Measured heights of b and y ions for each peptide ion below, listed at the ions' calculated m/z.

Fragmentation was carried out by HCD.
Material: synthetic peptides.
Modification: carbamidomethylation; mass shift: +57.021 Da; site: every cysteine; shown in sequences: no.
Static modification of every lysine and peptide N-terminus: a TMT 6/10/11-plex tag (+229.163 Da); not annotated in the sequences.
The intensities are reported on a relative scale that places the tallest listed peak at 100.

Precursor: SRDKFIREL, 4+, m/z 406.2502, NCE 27
m/z 237.155 I 50 = b(2)²⁺
m/z 294.669 I 100 = b(3)²⁺
m/z 364.890 I 50 = b(5)³⁺
m/z 402.585 I 100 = b(6)³⁺
m/z 417.246 I 100 = y(3)
m/z 517.832 I 100 = y(6)²⁺
m/z 530.330 I 100 = y(4)
m/z 575.345 I 50 = y(7)²⁺
m/z 677.398 I 50 = y(5)

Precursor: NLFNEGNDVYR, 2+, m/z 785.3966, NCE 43
m/z 175.119 I 69 = y(1)
m/z 338.182 I 16 = y(2)
m/z 344.213 I 100 = b(1)
m/z 437.251 I 60 = y(3)
m/z 457.297 I 51 = b(2)
m/z 552.278 I 4 = y(4)
m/z 604.366 I 26 = b(3)
m/z 666.321 I 2 = y(5)
m/z 718.409 I 21 = b(4)
m/z 723.342 I 15 = y(6)
m/z 847.451 I 8 = b(5)
m/z 852.385 I 3 = y(7)
m/z 904.473 I 5 = b(6)
m/z 966.428 I 3 = y(8)
m/z 1018.516 I 2 = b(7)
m/z 1113.496 I 4 = y(9)
m/z 1133.542 I 7 = b(8)
m/z 1226.580 I 3 = y(10)

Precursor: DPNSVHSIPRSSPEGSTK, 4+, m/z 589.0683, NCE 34
m/z 345.197 I 52 = b(1)
m/z 376.276 I 40 = y(1)
m/z 440.230 I 11 = b(6)²⁺
m/z 442.250 I 6 = b(2)
m/z 477.323 I 12 = y(2)
m/z 483.746 I 9 = b(7)²⁺
m/z 537.960 I 21 = y(13)³⁺
m/z 556.293 I 25 = b(3)
m/z 564.355 I 9 = y(3)
m/z 621.377 I 23 = y(4)
m/z 626.317 I 10 = b(16)³⁺
m/z 637.849 I 47 = y(10)²⁺
m/z 643.325 I 57 = b(4)
m/z 694.391 I 20 = y(11)²⁺
m/z 737.907 I 100 = y(12)²⁺
m/z 742.393 I 26 = b(5)
m/z 806.436 I 53 = y(13)²⁺
m/z 847.472 I 9 = y(6)

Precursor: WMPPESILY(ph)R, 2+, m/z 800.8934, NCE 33
m/z 175.119 I 17 = y(1)
m/z 416.250 I 56 = b(1)
m/z 418.149 I 3 = y(2)
m/z 527.752 I 7 = y(8)²⁺
m/z 531.233 I 4 = y(3)
m/z 547.290 I 100 = b(2)
m/z 644.343 I 5 = b(3)
m/z 731.349 I 14 = y(5)
m/z 860.391 I 6 = y(6)
m/z 870.438 I 7 = b(5)
m/z 957.470 I 18 = b(6)
m/z 1054.497 I 74 = y(8)
m/z 1070.554 I 6 = b(7)
m/z 1183.638 I 4 = b(8)
m/z 1185.537 I 18 = y(9)
m/z 1426.668 I 3 = b(9)

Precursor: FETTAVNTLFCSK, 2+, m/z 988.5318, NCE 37
m/z 376.276 I 58 = y(1)
m/z 377.239 I 48 = b(1)
m/z 463.308 I 50 = y(2)
m/z 506.281 I 85 = b(2)
m/z 607.329 I 47 = b(3)
m/z 623.338 I 73 = y(3)
m/z 708.377 I 62 = b(4)
m/z 770.407 I 72 = y(4)
m/z 779.414 I 100 = b(5)
m/z 878.482 I 69 = b(6)
m/z 883.491 I 37 = y(5)
m/z 984.539 I 34 = y(6)
m/z 992.525 I 44 = b(7)
m/z 1093.573 I 35 = b(8)
m/z 1098.582 I 55 = y(7)
m/z 1197.650 I 29 = y(8)
m/z 1206.657 I 19 = b(9)
m/z 1268.687 I 23 = y(9)
m/z 1353.725 I 14 = b(10)
m/z 1369.735 I 14 = y(10)
m/z 1470.782 I 17 = y(11)
m/z 1513.756 I 5 = b(11)
m/z 1599.825 I 11 = y(12)

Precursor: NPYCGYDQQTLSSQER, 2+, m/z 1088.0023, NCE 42
m/z 175.119 I 36 = y(1)
m/z 304.162 I 5 = y(2)
m/z 344.213 I 100 = b(1)
m/z 432.220 I 4 = y(3)
m/z 441.266 I 17 = b(2)
m/z 519.252 I 10 = y(4)
m/z 604.329 I 14 = b(3)
m/z 606.284 I 11 = y(5)
m/z 719.368 I 9 = y(6)
m/z 764.360 I 10 = b(4)
m/z 820.416 I 8 = y(7)
m/z 821.381 I 11 = b(5)
m/z 948.474 I 4 = y(8)
m/z 984.445 I 6 = b(6)
m/z 1076.533 I 29 = y(9)
m/z 1099.472 I 10 = b(7)
m/z 1191.560 I 4 = y(10)
m/z 1227.530 I 4 = b(8)
m/z 1411.645 I 4 = y(12)
m/z 1571.675 I 2 = y(13)

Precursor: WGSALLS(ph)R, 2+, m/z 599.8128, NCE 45
m/z 175.119 I 28 = y(1)
m/z 416.250 I 22 = b(1)
m/z 473.271 I 17 = b(2)
m/z 560.303 I 60 = b(3)
m/z 631.340 I 100 = b(4)
m/z 744.424 I 32 = b(5)
m/z 857.508 I 7 = b(6)

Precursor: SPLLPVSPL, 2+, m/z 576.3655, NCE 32
m/z 132.102 I 4 = y(1)
m/z 229.155 I 100 = y(2)
m/z 316.187 I 26 = y(3)
m/z 317.202 I 9 = b(1)
m/z 512.308 I 6 = y(5)
m/z 527.339 I 18 = b(3)
m/z 640.423 I 81 = b(4)
m/z 737.476 I 4 = b(5)
m/z 738.476 I 1 = y(7)
m/z 836.544 I 24 = b(6)
m/z 923.576 I 36 = b(7)

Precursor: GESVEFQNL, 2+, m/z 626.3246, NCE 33
m/z 132.102 I 3 = y(1)
m/z 246.145 I 10 = y(2)
m/z 374.203 I 1 = y(3)
m/z 416.234 I 5 = b(2)
m/z 503.266 I 15 = b(3)
m/z 602.335 I 32 = b(4)
m/z 731.377 I 100 = b(5)
m/z 878.446 I 30 = b(6)
m/z 1006.504 I 18 = b(7)
m/z 1120.547 I 2 = b(8)

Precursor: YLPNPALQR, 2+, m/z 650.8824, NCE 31
m/z 175.119 I 37 = y(1)
m/z 303.178 I 5 = y(2)
m/z 393.234 I 75 = b(1)
m/z 398.227 I 2 = y(7)²⁺
m/z 416.262 I 3 = y(3)
m/z 487.299 I 1 = y(4)
m/z 506.318 I 74 = b(2)
m/z 584.352 I 12 = y(5)
m/z 603.370 I 2 = b(3)
m/z 698.394 I 5 = y(6)
m/z 717.413 I 53 = b(4)
m/z 795.447 I 100 = y(7)
m/z 814.466 I 2 = b(5)
m/z 885.503 I 21 = b(6)
m/z 908.531 I 37 = y(8)
m/z 998.587 I 16 = b(7)
m/z 1126.646 I 14 = b(8)

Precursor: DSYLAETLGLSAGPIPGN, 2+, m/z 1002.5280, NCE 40
m/z 133.061 I 7 = y(1)
m/z 190.082 I 13 = y(2)
m/z 287.135 I 100 = y(3)
m/z 345.197 I 18 = b(1)
m/z 432.229 I 13 = b(2)
m/z 595.292 I 39 = b(3)
m/z 708.377 I 47 = b(4)
m/z 779.414 I 40 = b(5)
m/z 908.456 I 42 = b(6)
m/z 1009.504 I 31 = b(7)
m/z 1122.588 I 9 = b(8)
m/z 1179.609 I 25 = b(9)
m/z 1292.694 I 6 = b(10)
m/z 1379.726 I 3 = b(11)
m/z 1507.784 I 2 = b(13)

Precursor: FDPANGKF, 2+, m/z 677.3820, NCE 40
m/z 166.086 I 4 = y(1)
m/z 377.239 I 18 = b(1)
m/z 492.266 I 100 = b(2)
m/z 523.344 I 7 = y(2)
m/z 580.366 I 15 = y(3)
m/z 589.318 I 3 = b(3)
m/z 594.843 I 3 = b(7)²⁺
m/z 660.355 I 6 = b(4)
m/z 694.409 I 10 = y(4)
m/z 765.446 I 5 = y(5)
m/z 774.398 I 6 = b(5)
m/z 831.420 I 2 = b(6)
m/z 862.498 I 56 = y(6)
m/z 977.525 I 5 = y(7)